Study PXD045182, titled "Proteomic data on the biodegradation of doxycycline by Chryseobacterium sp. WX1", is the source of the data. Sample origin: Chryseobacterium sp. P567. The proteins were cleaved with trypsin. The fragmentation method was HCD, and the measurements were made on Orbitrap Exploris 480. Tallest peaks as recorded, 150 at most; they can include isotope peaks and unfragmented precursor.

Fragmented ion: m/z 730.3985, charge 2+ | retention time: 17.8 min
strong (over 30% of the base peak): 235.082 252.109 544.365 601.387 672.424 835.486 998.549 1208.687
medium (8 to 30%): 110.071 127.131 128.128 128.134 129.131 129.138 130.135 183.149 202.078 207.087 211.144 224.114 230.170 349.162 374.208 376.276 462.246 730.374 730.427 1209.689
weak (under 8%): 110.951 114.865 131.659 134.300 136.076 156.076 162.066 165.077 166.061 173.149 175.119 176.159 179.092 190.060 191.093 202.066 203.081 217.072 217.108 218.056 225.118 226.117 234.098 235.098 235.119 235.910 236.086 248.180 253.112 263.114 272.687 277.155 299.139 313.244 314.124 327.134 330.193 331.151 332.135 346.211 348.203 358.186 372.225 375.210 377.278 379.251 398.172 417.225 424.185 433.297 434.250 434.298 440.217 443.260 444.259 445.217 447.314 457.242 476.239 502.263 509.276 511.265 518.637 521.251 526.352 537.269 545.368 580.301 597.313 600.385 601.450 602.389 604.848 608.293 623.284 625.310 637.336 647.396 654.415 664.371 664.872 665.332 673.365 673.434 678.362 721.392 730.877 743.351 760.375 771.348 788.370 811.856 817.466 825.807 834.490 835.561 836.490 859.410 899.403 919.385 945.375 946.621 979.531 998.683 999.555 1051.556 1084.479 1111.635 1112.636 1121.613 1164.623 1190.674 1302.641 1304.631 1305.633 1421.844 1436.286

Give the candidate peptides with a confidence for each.
  NHPIYYAGPAK[TMT6plex]: confident

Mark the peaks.
  252.109 b2
  235.082 b2-NH3
  601.387 y4
  672.424 y5
  1208.687 y9
  998.549 y7
  835.486 y6
  544.365 y3
  129.138 reporter
  130.135 reporter
  127.131 reporter
  128.128 reporter
  183.149 internal PI-CO
  376.276 y1
  211.144 internal PI
  129.131 reporter
  128.134 reporter
  374.208 internal PIY
  230.170 cleaved tag
  110.071 imm. H
  224.114 a2
  349.162 b3
  462.246 b4
  1209.689 y9 isotope
  1111.635 y8
  999.555 y7 isotope
  445.217 b4-NH3
  602.389 y4 isotope
  434.250 a4
  537.269 internal PIYY
  136.076 imm. Y
  836.490 y6 isotope
  331.151 b3-H2O
  625.310 b5
  299.139 internal YY-CO
  253.112 b2 isotope
  235.119 internal HP
  545.368 y3 isotope
  332.135 b3-NH3
  327.134 internal YY
  604.848 y9^2+
  760.375 a6
  447.314 y2
  597.313 a5
  277.155 internal IY
  377.278 y1 isotope
  859.410 b7
  348.203 internal HPI
  1112.636 y8 isotope
  226.117 internal AGP
  788.370 b6
  771.348 b6-NH3
  375.210 internal PIY isotope
  721.392 prec-H2O^2+
  511.265 internal HPIY
  665.332 internal PIYYAG
  398.172 internal YYA
  899.403 b8-NH3
  440.217 internal IYY
  526.352 y3-H2O
  225.118 a2 isotope
  234.098 b2-H2O

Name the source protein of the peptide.
Fumarate hydratase class I (EG352_13945, A0A5R9PQG4, Chryseobacterium indologenes), residues 411 to 421; number of other genes with the same peptide: 5.

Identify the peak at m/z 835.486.
What appears at m/z 835.486 is y6, namely the last 6 residues (YAGPAK), charge 1+.

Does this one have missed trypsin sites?
None.

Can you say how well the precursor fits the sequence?
We calculate m/z 730.3984, so the error is +0.1 ppm.